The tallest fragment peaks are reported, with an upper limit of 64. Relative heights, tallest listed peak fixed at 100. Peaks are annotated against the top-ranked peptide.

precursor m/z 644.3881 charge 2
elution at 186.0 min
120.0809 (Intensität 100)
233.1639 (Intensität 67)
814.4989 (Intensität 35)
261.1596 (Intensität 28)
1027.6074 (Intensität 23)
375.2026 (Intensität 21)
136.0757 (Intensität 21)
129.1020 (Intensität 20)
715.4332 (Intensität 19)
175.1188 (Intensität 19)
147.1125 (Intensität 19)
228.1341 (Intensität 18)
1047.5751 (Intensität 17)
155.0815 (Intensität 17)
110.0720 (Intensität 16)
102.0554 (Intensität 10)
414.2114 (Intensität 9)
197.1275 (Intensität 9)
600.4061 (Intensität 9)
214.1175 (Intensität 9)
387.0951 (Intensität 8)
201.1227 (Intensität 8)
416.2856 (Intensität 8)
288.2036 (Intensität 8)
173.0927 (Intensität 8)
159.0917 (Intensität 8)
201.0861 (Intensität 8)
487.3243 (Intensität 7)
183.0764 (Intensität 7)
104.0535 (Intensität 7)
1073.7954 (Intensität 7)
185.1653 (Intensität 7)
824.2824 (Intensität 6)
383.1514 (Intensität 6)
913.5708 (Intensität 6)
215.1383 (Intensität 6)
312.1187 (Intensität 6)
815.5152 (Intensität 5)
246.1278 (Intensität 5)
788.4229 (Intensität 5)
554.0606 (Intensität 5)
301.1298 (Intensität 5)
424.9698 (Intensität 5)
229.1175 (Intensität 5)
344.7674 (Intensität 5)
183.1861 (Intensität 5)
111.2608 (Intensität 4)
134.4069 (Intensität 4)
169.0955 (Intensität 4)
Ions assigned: [(147.1125, "y1"), (416.2856, "y4"), (487.3243, "y5"), (600.4061, "y6"), (715.4332, "y7"), (814.4989, "y8"), (913.5708, "y9"), (1027.6074, "y10"), (261.1596, "b2"), (375.2026, "b3"), (129.1020, "y1-H2O"), (233.1639, "a2"), (201.1227, "DI-CO internal"), (214.1175, "NV internal"), (228.1341, "LN internal"), (229.1175, "DI internal"), (120.0809, "imm F")]
Potential peptides:
1) FLNVVDIAGLVK (confidence 99%)
PTMs: none | Chemical formula: C61H102N14O16 | Precursor error: +1.4 ppm | Taxon: Homo sapiens | Residues the ladder does not order: F1-L2, G9-V11

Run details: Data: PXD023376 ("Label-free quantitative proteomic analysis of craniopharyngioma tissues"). The sample originates from Homo sapiens. Experimental condition: material: tumor tissue; clinical group: adamantinomatous craniopharyngioma. The digest was prepared with trypsin. How were the spectra acquired? On Q Exactive Plus, using HCD.